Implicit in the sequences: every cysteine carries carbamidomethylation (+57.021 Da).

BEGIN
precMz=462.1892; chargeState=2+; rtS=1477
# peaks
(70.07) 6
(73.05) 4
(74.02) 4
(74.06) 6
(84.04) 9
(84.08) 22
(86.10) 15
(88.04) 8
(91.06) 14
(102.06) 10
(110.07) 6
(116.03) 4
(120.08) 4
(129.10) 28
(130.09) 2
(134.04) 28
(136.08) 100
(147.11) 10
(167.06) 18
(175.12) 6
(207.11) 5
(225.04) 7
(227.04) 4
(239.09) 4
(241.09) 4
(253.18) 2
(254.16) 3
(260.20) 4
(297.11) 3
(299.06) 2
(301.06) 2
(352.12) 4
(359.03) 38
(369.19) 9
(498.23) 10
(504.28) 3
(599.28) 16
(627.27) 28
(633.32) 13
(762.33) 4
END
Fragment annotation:
  134.04 y1 +D
  297.11 y2 +Y
  254.16 b2 +RP
  369.19 b3 +D
  498.23 b4 +E
  627.27 b5 +E
  116.03 y1-H2O
  599.28 a5
  70.07 imm P
  84.04 imm E-H2O
  88.04 imm D
  102.06 imm E
  136.08 imm Y
Peptide call: RPDEEYD
P(correct): 0.98
Other possibilities: none close
Precursor mass error: -3.2 ppm
Intensity explained: 50%
Bonds covered: 5 of 6
Measured neutral mass: 922.364 Da

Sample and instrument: The sample under study is from Arabidopsis thaliana. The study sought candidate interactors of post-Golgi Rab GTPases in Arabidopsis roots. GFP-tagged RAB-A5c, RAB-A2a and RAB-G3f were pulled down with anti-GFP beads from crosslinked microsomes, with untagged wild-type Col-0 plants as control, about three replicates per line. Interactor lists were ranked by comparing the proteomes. The sample: strain: Col-0; material: roots; treatment: naphthyl acetic acid; dose: 5 µM; time: 3 days after treatment (17 days growth); medium: 0.3x Murashige and Skoog, 1% sucrose, liquid; extract: anti-GFP co-immunoprecipitation of crosslinked microsomes. Digestion of the proteins employed trypsin. Instrument for these spectra: Q Exactive.